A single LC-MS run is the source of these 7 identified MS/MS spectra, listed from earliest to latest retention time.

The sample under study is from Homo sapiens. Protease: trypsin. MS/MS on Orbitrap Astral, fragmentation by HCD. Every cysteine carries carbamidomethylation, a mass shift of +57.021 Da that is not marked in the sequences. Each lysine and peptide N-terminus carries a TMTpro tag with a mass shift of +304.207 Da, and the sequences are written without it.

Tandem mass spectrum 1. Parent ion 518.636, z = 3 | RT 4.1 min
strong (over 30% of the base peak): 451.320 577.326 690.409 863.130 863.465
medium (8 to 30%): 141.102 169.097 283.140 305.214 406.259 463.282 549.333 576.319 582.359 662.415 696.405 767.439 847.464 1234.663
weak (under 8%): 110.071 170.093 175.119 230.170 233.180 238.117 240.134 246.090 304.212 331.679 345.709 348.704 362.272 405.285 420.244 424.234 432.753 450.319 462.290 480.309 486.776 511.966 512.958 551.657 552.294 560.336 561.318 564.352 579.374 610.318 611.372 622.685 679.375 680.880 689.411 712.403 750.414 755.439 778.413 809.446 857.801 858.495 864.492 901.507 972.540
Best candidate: TGNLPANMK
Certainty: 0.99
Lower-ranked matches: none close
Share of listed intensity explained: 65%; Stretches of unproven order: none
Fragment ions: {"internal-PA-CO": 141.102, "internal-PA": 169.097, "internal-NM": 246.090, "internal-PAN": 283.140, "cleaved tag": 305.214, "y3^2+": 348.704, "b1": 406.259, "y5-NH3^2+": 424.234, "y5^2+": 432.753, "y1": 451.320, "b2": 463.282, "prec-NH3^3+": 512.958, "a3": 549.333, "y2-H2O": 564.352, "b3": 577.326, "y2": 582.359, "a4": 662.415, "y3-NH3": 679.375, "b4": 690.409, "y3": 696.405, "y4-NH3": 750.414, "y4": 767.439, "y5-NH3": 847.464, "b6": 858.495, "y5": 864.492, "b7": 972.540}

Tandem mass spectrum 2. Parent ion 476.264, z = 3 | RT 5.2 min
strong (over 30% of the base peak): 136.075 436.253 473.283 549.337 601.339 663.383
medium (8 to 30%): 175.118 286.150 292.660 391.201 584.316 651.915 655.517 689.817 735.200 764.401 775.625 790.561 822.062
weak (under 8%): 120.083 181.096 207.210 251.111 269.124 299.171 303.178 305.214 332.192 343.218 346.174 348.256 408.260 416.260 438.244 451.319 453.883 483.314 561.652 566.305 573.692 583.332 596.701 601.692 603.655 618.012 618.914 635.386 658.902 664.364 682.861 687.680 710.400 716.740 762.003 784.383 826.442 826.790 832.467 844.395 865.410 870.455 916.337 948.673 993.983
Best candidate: MLNYQGLQR
Certainty: 0.99
Lower-ranked matches: none close
Share of listed intensity explained: 66%; Stretches of unproven order: none
Fragment ions: {"imm. Y": 136.075, "y1": 175.118, "y2-NH3": 286.150, "y5-NH3^2+": 292.660, "internal-QGL": 299.171, "y2": 303.178, "cleaved tag": 305.214, "a1": 408.260, "y3": 416.260, "b1": 436.253, "y4": 473.283, "b2": 549.337, "y5-NH3": 584.316, "y5": 601.339, "a3": 635.386, "b3": 663.383, "y6": 764.401, "b4": 826.442}

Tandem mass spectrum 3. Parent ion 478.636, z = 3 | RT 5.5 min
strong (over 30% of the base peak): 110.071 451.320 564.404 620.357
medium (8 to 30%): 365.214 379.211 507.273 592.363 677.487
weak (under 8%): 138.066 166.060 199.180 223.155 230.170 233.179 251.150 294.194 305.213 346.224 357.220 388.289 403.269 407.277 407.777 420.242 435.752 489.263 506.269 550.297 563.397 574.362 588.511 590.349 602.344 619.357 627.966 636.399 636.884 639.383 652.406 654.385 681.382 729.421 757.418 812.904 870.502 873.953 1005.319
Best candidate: DSLHLLK
Certainty: 0.99
Lower-ranked matches: none close
Share of listed intensity explained: 87%; Stretches of unproven order: none
Fragment ions: {"imm. H": 110.071, "internal-LH-CO": 223.155, "internal-LH": 251.150, "cleaved tag": 305.213, "b4^2+": 379.211, "y4^2+": 407.777, "b1": 420.242, "b5^2+": 435.752, "y1": 451.320, "b2-H2O": 489.263, "b2": 507.273, "y2": 564.404, "a3": 592.363, "b3-H2O": 602.344, "b3": 620.357, "y3": 677.487, "a4": 729.421, "b4": 757.418, "b5": 870.502}

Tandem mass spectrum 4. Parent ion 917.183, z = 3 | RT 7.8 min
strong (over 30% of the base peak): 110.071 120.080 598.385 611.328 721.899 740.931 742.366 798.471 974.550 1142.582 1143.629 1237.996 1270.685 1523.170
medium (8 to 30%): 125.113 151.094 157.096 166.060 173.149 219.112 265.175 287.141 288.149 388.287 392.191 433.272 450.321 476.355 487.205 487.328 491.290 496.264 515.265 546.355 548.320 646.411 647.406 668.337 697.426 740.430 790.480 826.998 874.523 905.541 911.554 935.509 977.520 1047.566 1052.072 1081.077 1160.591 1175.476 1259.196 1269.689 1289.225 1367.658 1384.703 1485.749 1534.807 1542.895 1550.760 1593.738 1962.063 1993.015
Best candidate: QLTSQDAKPTCLAEFK
Certainty: 0.99
Lower-ranked matches: none close
Share of listed intensity explained: 22%; Stretches of unproven order: S4-D6, A7-K8, P9-C11, A13-E14, F15-K16
Fragment ions: {"imm. F": 120.080, "b1": 433.272, "b2": 546.355, "y2": 598.385, "b3": 647.406, "b8^2+": 740.931, "y4": 798.471, "y5": 911.554, "y11-H2O^2+": 935.509, "b6": 977.520, "y13^2+": 1052.072, "y8": 1269.689}

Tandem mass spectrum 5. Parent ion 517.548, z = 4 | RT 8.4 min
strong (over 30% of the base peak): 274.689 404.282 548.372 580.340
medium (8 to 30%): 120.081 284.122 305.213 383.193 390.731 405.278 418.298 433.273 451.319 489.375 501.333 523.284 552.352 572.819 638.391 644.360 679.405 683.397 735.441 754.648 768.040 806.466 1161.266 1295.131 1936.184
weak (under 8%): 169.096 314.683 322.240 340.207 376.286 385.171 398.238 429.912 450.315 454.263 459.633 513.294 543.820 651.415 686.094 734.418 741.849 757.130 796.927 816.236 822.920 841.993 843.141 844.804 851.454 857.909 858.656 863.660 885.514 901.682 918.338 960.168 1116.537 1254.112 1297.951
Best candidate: QFVTPADVVSGNPK
Certainty: 0.99
Lower-ranked matches: none close
Share of listed intensity explained: 43%; Stretches of unproven order: P5-V9, S10-N12
Fragment ions: {"imm. F": 120.081, "y2^2+": 274.689, "internal-PAD": 284.122, "cleaved tag": 305.213, "internal-PADV": 383.193, "internal-TPAD": 385.171, "a1": 405.278, "b1": 433.273, "y1": 451.319, "prec-NH3^4+": 513.294, "y2": 548.372, "a2": 552.352, "b2": 580.340, "y10^2+": 644.360, "a3": 651.415, "b3": 679.405, "y5": 806.466}

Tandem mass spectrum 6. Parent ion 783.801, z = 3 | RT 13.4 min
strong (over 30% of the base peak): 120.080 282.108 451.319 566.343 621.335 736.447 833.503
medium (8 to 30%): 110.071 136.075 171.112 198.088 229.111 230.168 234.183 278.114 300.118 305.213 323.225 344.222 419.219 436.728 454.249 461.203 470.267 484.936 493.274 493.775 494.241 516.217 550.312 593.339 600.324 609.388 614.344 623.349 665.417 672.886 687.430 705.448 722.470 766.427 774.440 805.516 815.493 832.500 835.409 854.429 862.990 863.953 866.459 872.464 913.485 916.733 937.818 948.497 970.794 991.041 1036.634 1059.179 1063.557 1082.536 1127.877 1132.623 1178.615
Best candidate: ISVTQPDSIVGIVAVDK
Certainty: 0.90
Lower-ranked matches: none close
Share of listed intensity explained: 31%; Stretches of unproven order: I1-T4, P6-S8, I9-V13
Fragment ions: {"internal-PDS-H2O": 282.108, "internal-PDS": 300.118, "cleaved tag": 305.213, "y1": 451.319, "y2": 566.343, "y9^2+": 609.388, "y3": 665.417, "b4-H2O": 687.430, "b4": 705.448, "y4": 736.447, "b5-H2O": 815.493, "b5": 833.503, "b8": 1132.623}

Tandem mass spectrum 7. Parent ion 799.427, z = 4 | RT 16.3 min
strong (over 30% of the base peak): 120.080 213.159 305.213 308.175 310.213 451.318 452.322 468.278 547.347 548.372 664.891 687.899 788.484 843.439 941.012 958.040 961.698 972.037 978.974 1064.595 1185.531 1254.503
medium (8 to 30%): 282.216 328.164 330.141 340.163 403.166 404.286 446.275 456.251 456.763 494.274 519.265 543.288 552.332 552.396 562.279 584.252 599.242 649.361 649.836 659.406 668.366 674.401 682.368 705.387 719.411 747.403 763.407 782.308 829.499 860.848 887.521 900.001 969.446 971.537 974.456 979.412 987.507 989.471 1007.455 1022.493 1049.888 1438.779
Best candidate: LEQLFEM(ox)ADQYQYQVVLVEPK
Certainty: 0.90
Lower-ranked matches: none close
Share of listed intensity explained: 18%; Stretches of unproven order: L1-L4, F5-E6, M7-E19
Fragment ions: {"imm. F": 120.080, "cleaved tag": 305.213, "y1": 451.318, "y2": 548.372, "y3-H2O": 659.406, "b4": 788.484, "b6": 1064.595}